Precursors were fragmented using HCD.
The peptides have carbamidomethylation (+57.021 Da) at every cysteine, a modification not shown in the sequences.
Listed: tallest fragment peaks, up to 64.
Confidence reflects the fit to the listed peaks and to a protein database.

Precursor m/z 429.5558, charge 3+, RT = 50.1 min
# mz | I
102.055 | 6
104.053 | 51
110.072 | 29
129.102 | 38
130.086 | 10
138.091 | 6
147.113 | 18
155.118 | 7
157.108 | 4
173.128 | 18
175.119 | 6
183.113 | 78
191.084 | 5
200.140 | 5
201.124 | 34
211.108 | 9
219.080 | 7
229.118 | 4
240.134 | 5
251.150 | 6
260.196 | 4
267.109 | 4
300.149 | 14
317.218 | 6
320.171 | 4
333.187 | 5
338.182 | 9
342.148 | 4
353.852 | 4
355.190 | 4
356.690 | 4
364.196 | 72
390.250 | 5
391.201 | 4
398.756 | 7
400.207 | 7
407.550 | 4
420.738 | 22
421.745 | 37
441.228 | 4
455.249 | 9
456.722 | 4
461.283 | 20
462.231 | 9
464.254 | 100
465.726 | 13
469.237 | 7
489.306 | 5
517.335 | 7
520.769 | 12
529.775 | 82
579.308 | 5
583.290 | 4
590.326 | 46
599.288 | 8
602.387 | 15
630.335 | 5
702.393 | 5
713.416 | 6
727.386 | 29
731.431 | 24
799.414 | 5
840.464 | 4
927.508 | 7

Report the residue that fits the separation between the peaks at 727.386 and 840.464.
Subtraction gives 113.078, which matches the residue mass of leucine or isoleucine (L/I) (113.084).

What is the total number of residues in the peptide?
The peptide has 11 residues.

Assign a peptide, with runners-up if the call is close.
EVMSLHEASRK
Assignment confidence: 0.99

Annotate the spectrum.
147.113 → y1 +K
390.250 → y3 +SR
461.283 → y4 +A
590.326 → y5 +E
727.386 → y6 +H
364.196 → y6++
840.464 → y7 +L
420.738 → y7++
927.508 → y8 +S
464.254 → y8++
529.775 → y9++ +M
579.308 → y10++ +V
229.118 → b2 +EV
129.102 → y1-H2O
130.086 → y1-NH3
355.190 → y6-H2O++
455.249 → y8-H2O++
520.769 → y9-H2O++
211.108 → b2-H2O
342.148 → b3-H2O
102.055 → a1
201.124 → a2
191.084 → int MS-CO
219.080 → int MS
251.150 → int LH
267.109 → int HE
320.171 → int SLH-H2O
338.182 → int SLH
104.053 → immonium M
110.072 → immonium H

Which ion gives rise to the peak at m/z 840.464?
m/z 840.464 is assigned as y7, that is, the last 7 residues (LHEASRK), charge 1+.